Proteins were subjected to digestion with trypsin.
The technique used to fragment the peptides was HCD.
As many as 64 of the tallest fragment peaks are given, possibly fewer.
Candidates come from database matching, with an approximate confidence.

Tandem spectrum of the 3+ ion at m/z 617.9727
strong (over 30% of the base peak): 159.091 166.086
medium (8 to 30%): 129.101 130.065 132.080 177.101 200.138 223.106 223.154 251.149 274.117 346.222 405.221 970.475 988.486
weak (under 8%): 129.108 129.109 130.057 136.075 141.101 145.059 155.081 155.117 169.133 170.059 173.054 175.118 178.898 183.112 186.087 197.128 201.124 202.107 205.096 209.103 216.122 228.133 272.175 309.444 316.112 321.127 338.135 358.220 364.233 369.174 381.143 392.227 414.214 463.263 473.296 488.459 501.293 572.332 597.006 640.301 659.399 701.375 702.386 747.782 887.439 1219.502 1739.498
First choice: HLLHAEEGTWLNIDGF
Assignment confidence: confident, 99%
Formula: C85H122N22O25
Monoisotopic mass: 1850.8951 Da
Bonds covered: 10 of 15
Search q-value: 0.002
Observed mass: 1850.896 Da
What each peak is:
145.059 → DG-CO internal
159.091 → imm W
166.086 → y1
173.054 → DG internal
200.138 → LN-CO internal
205.096 → y2-H2O
209.103 → HA internal
223.106 → y2
223.154 → a2
228.133 → LN internal
251.149 → b2
316.112 → EEG internal
338.135 → y3
346.222 → b3-H2O
364.233 → b3
414.214 → WLN internal
473.296 → a4
501.293 → b4
572.332 → b5
701.375 → b6
887.439 → b8
970.475 → b9-H2O
988.486 → b9